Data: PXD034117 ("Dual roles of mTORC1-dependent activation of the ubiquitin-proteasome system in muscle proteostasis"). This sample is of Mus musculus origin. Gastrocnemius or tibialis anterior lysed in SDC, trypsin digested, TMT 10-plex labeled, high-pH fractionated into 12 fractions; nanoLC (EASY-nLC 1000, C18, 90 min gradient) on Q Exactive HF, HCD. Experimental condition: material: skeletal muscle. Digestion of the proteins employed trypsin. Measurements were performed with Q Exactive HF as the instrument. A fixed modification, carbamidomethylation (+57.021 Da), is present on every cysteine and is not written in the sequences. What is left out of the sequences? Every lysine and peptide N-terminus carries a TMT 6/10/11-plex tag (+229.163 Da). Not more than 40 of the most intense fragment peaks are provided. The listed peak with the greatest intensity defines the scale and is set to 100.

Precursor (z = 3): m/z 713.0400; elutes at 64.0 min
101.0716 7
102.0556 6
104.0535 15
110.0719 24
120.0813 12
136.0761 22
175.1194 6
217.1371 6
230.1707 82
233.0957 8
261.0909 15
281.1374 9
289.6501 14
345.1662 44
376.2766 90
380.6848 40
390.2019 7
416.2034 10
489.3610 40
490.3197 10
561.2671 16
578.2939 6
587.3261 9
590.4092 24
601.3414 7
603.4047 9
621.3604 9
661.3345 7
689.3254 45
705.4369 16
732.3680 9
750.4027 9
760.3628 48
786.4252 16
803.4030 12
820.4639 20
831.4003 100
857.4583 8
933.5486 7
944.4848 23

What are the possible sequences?
CGNQAAIMELDDTLK (near certain)

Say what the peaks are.
101.0716 = Imm-Q | 102.0556 = Imm-E | 104.0535 = Imm-M | 230.1707 = tag ion | 233.0957 = int. ME-CO | 261.0909 = int. ME | 376.2766 = y1+ | 390.2019 = b1+ | 489.3610 = y2+ | 561.2671 = b3+ | 590.4092 = y3+ | 661.3345 = a4+ | 689.3254 = b4+ | 705.4369 = y4+ | 732.3680 = a5+ | 760.3628 = b5+ | 803.4030 = a6+ | 820.4639 = y5+ | 831.4003 = b6+ | 933.5486 = y6+ | 944.4848 = b7+

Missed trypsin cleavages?
No missed sites.